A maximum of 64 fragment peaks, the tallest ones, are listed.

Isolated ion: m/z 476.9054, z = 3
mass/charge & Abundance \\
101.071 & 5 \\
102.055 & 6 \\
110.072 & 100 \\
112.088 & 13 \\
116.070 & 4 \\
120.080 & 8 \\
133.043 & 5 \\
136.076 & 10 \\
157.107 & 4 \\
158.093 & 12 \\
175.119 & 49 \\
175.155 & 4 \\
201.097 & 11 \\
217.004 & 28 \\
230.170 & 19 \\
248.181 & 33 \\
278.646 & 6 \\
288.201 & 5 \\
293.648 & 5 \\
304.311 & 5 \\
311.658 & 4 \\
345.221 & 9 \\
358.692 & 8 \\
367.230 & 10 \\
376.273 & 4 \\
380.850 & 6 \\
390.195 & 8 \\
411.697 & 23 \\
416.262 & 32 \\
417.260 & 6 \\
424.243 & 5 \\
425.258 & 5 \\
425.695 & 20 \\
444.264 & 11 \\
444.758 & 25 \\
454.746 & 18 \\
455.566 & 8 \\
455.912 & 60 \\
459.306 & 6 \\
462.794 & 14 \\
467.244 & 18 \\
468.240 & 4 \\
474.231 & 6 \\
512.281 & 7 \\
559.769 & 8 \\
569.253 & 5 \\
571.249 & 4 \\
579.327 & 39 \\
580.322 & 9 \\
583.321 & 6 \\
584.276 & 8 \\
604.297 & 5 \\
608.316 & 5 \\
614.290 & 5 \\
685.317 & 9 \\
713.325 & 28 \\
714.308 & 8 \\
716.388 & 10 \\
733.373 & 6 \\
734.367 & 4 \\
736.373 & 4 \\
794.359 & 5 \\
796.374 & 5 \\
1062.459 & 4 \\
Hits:
  [+229.1629]-HGC[+57.0215]EHYAGLR - 0.99
Error: +0.9 ppm | Cleavages seen: 9 of 9 | Source protein: T-box transcription factor 19 (Tbx19, D3Z977) | Protein's organism: Rattus norvegicus | Order not fixed by the main ion series: none
Ions assigned:
102.055 imm. E
110.072 imm. H
112.088 imm. R-NH3
133.043 imm. C(cam)
136.076 imm. Y
157.107 y1-H2O
158.093 y1-NH3
175.119 y1
230.170 intact tag
288.201 y2
345.221 y3
358.692 y6(2+)
367.230 b1
416.262 y4
424.243 b2
425.695 b5(2+)
571.249 b8(2+)
579.327 y5
584.276 b3
713.325 b4
716.388 y6
1062.459 y9

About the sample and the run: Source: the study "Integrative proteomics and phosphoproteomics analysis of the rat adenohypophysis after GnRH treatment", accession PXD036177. The sample is from Rattus norvegicus. Conditions of this sample: material: adenohypophysis; multiplexed conditions: negative control and GnRH (gonadorelin) treated. The protein sample was treated with trypsin for digestion. Fragment spectra were generated by HCD and measured on Q Exactive HF.